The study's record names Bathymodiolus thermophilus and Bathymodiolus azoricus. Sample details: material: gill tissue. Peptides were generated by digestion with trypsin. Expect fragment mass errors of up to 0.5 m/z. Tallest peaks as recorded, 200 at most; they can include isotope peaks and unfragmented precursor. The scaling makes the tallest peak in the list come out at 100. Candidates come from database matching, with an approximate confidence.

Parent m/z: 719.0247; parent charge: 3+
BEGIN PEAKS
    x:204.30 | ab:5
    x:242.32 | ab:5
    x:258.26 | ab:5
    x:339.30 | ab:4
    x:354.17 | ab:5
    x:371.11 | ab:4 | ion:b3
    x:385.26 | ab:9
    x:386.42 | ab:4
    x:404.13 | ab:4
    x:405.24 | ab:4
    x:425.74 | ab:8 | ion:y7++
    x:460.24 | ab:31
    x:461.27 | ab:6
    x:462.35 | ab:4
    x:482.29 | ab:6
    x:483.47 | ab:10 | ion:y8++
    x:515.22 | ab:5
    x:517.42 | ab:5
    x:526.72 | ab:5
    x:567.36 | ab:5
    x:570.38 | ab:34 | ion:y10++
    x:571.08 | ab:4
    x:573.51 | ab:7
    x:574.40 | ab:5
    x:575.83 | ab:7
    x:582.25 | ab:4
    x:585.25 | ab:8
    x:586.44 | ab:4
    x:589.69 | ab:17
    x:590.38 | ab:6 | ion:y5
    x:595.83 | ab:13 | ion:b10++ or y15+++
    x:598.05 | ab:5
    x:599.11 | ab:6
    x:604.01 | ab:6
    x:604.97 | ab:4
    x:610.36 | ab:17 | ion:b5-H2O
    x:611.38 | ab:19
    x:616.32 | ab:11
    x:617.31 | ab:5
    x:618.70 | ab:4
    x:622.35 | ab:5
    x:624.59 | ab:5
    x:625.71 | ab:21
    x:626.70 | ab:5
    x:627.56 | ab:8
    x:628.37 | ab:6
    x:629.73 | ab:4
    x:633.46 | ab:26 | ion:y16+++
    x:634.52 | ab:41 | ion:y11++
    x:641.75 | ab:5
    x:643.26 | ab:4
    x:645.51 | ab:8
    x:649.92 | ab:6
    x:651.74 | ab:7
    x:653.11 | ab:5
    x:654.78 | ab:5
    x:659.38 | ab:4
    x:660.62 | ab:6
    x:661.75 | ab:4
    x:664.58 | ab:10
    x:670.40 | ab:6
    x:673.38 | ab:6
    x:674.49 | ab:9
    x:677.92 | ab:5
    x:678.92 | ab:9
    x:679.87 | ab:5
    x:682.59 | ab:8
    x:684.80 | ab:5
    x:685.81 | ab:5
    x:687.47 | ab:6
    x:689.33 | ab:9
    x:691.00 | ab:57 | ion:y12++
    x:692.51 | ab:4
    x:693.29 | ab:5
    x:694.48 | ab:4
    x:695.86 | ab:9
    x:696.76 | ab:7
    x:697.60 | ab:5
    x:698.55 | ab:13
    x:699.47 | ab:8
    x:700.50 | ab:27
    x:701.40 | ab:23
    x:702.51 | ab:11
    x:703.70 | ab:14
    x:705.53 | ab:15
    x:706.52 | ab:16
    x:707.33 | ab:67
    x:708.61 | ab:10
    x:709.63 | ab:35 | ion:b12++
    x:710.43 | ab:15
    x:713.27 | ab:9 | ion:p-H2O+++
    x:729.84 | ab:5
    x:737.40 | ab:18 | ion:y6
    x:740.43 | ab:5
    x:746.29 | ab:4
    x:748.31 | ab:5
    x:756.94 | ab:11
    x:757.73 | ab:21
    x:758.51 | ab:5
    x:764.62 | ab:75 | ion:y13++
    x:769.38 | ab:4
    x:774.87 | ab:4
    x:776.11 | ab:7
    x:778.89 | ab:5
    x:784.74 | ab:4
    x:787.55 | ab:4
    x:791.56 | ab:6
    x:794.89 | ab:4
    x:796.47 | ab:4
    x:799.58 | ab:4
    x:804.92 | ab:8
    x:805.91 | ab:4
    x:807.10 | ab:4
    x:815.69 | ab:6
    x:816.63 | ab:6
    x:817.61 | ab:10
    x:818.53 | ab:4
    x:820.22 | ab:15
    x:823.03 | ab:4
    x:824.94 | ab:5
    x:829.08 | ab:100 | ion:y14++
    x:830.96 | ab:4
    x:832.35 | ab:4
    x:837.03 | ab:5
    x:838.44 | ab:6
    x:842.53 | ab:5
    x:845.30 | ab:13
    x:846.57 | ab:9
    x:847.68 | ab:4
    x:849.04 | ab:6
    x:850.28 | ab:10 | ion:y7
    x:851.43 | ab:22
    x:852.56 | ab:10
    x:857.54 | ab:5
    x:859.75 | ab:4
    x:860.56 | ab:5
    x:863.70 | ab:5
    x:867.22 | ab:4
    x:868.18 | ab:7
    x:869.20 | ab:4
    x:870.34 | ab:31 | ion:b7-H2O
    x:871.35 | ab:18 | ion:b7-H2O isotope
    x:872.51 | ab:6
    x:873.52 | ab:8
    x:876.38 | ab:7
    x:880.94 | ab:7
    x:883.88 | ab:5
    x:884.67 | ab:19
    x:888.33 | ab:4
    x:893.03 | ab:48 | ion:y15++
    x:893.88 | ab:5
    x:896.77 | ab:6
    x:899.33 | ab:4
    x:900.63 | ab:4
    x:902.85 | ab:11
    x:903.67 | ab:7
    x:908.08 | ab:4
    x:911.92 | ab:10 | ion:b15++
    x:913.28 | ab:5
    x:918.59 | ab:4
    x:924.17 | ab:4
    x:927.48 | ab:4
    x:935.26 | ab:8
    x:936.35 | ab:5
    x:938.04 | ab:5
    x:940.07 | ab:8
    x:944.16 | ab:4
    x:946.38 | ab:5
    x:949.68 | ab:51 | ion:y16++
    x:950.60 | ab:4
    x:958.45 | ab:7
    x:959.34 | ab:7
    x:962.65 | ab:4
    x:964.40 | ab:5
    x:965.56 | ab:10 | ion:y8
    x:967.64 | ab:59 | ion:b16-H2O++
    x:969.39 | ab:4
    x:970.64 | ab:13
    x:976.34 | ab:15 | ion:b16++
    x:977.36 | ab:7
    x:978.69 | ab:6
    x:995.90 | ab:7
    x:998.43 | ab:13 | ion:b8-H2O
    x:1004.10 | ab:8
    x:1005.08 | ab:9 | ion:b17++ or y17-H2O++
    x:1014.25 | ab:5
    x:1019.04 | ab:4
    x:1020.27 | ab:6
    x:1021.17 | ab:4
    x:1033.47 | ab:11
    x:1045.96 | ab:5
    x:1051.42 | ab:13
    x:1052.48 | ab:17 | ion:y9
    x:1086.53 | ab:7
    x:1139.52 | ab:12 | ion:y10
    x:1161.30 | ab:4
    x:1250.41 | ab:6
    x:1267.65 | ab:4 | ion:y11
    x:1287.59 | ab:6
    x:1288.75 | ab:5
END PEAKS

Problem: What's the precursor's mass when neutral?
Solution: Taking the proton mass 1.00728 off the m/z and then multiplying by 3 gives 2154.052 Da.

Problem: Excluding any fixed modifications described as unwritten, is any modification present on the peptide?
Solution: No reportable modification.

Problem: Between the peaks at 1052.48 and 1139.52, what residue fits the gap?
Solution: Spacing 87.04 -> serine (S), residue mass 87.03.

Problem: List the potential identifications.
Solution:
* QELQEFIQSSDIFKEEGK | secure

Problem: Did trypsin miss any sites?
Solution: 1 missed: after K14.

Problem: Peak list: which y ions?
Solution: y5, y6, y7, y8, y9, y10, y11, y12, y13, y14, y15 and y16.